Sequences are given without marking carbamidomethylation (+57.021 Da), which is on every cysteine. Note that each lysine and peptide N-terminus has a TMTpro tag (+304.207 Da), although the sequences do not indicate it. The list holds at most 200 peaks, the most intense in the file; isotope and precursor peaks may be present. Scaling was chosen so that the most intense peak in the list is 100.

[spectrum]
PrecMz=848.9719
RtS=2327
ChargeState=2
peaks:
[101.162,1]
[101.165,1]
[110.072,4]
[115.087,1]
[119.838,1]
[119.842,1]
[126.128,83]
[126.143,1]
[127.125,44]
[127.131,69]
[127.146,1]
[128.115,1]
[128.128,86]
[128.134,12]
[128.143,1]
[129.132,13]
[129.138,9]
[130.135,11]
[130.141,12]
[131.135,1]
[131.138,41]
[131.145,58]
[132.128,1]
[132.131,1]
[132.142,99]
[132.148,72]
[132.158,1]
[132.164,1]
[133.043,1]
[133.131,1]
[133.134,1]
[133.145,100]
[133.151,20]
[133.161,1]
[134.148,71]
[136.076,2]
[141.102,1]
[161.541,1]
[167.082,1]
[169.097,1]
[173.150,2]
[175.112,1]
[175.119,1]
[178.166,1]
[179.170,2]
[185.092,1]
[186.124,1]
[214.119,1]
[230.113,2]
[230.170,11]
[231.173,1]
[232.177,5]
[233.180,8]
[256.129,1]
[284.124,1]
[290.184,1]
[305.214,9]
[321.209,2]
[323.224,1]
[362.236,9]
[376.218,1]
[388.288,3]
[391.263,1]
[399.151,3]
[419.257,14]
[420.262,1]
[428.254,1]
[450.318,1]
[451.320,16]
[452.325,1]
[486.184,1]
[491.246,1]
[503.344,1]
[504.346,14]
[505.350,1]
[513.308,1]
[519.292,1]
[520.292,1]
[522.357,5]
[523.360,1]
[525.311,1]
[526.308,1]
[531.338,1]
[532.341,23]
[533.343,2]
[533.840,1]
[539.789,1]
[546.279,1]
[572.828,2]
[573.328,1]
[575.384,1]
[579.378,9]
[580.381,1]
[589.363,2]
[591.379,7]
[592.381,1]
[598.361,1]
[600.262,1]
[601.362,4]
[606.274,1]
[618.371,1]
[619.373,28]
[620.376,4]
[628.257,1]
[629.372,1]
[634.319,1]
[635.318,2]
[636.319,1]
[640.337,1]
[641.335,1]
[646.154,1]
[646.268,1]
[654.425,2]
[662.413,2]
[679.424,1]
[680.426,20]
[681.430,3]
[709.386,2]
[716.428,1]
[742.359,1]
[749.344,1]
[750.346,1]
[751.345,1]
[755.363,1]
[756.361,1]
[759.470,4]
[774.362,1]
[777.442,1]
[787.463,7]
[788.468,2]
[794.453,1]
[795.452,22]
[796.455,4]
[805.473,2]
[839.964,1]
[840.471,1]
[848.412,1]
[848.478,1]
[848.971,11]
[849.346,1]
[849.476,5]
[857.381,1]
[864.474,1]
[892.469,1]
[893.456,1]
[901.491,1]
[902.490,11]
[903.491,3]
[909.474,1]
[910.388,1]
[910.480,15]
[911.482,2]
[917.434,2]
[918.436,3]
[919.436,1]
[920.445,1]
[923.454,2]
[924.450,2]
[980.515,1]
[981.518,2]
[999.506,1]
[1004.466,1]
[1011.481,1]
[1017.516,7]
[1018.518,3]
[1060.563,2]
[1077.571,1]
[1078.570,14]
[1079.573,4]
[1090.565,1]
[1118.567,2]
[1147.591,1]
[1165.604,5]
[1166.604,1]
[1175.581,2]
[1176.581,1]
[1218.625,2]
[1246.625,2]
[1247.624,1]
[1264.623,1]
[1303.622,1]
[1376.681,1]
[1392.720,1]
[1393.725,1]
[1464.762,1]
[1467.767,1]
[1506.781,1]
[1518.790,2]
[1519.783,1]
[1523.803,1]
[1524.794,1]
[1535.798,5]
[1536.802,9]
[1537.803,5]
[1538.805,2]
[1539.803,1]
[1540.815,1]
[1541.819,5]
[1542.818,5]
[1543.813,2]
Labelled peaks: 451.320 y1; 522.357 y2; 579.378 y3; 680.426 y4; 795.452 y5; 910.480 y6; 981.518 y7; 1078.570 y8; 539.789 y8++; 1165.604 y9; 362.236 b1; 419.257 b2; 532.341 b3; 619.373 b4; 716.428 b5; 787.463 b6; 902.490 b7; 1017.516 b8; 1118.567 b9; 1175.581 b10; 1246.625 b11; 662.413 y4-H2O; 777.442 y5-H2O; 892.469 y6-H2O; 893.456 y6-NH3; 1060.563 y8-H2O; 1147.591 y9-H2O; 601.362 b4-H2O; 999.506 b8-H2O; 391.263 a2; 504.346 a3; 591.379 a4; 759.470 a6; 1090.565 a9; 1218.625 a11; 839.964 p-H2O++; 848.971 p++; 141.102 int PA-CO; 167.082 int SP-H2O; 169.097 int PA; 185.092 int SP; 230.113 int TGA; 256.129 int SPA; 284.124 int PAN[Deamidated]; 399.151 int PAN[Deamidated]D; 305.214 whole tag; 126.128 tag reporter; 127.125 tag reporter; 127.131 tag reporter; 128.128 tag reporter; 128.134 tag reporter; 129.132 tag reporter; 129.138 tag reporter; 130.135 tag reporter; 130.141 tag reporter; 131.135 tag reporter; 131.138 tag reporter; 131.145 tag reporter; 132.142 tag reporter; 132.148 tag reporter; 133.145 tag reporter; 133.151 tag reporter; 134.148 tag reporter; 420.262 b2 isotope; 452.325 y1 isotope; 505.350 a3 isotope; 523.360 y2 isotope; 533.343 b3 isotope; 580.381 y3 isotope; 592.381 a4 isotope; 620.376 b4 isotope; 681.430 y4 isotope; 788.468 b6 isotope; 796.455 y5 isotope; 840.471 p-H2O++ isotope; 849.476 p++ isotope; 903.491 b7 isotope; 911.482 y6 isotope; 1018.518 b8 isotope; 1079.573 y8 isotope; 1166.604 y9 isotope; 1176.581 b10 isotope; 1247.624 b11 isotope
Putative IDs: {"GGLSPAN[Deamidated]DTGAK": "99%"}
Modified residues: deamidation on N7
Molecular formula: C60[13C]14H123N15[15N]4O25
Monoisotopic mass: 1695.9289 Da
Precursor error: +0.2 ppm
Matched intensity: 87%
Bonds covered: 11 of 11
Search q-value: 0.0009
Species: Homo sapiens

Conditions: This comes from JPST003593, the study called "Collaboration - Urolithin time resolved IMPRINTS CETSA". The material is from Homo sapiens. Sample details: strain: HEK293; material: cells; fraction: 8. Peptides were produced with trypsin as the protease. Mass spectrometer Q Exactive, fragmentation HCD.